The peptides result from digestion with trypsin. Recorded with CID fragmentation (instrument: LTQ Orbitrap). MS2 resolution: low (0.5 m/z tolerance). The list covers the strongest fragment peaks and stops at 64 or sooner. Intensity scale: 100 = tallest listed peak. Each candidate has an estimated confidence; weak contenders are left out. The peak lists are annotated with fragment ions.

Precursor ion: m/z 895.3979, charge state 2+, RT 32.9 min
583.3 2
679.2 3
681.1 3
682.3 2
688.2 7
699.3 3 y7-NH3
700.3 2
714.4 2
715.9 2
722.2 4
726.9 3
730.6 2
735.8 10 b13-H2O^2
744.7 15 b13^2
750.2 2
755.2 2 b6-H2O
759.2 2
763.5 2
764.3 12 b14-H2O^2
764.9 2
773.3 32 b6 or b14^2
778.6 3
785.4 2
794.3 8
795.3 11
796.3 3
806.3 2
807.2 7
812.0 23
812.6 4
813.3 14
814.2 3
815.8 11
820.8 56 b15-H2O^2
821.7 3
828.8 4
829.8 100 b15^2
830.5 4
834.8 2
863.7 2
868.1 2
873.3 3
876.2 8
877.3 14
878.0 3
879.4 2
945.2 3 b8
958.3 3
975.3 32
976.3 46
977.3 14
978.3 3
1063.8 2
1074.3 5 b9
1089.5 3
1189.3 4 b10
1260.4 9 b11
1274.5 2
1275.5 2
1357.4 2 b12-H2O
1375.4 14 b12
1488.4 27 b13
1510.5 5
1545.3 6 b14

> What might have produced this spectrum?
1. DQQTHYGDEDADIGLI: high, 99%

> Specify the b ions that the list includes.
b8, b9, b10, b11, b12, b13, b14 and b15.